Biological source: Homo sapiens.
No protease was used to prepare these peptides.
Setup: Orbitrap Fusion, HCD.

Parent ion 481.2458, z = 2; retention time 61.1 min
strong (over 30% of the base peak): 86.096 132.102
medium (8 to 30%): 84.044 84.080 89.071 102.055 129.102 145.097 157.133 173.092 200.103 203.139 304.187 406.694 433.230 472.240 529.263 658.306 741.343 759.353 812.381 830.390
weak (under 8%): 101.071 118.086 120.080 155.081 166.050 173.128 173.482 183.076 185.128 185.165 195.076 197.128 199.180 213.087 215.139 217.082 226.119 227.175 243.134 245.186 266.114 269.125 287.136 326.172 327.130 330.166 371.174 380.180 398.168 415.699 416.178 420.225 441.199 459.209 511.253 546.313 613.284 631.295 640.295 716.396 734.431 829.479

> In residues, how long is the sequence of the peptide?
Number of residues: 9.

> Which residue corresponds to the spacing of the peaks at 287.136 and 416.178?
Between the peaks lies a gap of 129.042, matching glutamate (E), for which the residue mass is 129.043.

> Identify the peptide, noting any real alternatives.
AQSELETAL - 99%

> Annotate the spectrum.
86.10 is L/I immonium | 132.10 is y1 | 830.39 is b8 | 203.14 is y2 | 200.10 is b2 | 741.34 is b7-H2O | 759.35 is b7 | 658.31 is b6 | 812.38 is b8-H2O | 304.19 is y3 | 173.09 is internal-TA | 529.26 is b5 | 145.10 is internal-TA-CO | 84.04 is E-H2O immonium | 102.06 is E immonium | 472.24 is parent-H2O++ | 433.23 is y4 | 217.08 is internal-SE | 101.07 is Q immonium | 183.08 is b2-NH3 | 243.13 is internal-EL | 330.17 is internal-SEL | 416.18 is b4 | 185.13 is y2-H2O | 511.25 is b5-H2O | 398.17 is b4-H2O | 546.31 is y5 | 215.14 is internal-EL-CO | 269.13 is b3-H2O | 155.08 is internal-TA-H2O | 287.14 is b3 | 640.30 is b6-H2O | 459.21 is internal-SELE

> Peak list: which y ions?
y1, y2, y3, y4 and y5.

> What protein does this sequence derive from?
Protein disulfide-isomerase A6 (PDIA6, Q15084), residues 341 to 349.

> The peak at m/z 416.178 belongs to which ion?
At m/z 416.178 the ion is b4, which denotes the first 4 residues (AQSE), charge 1+.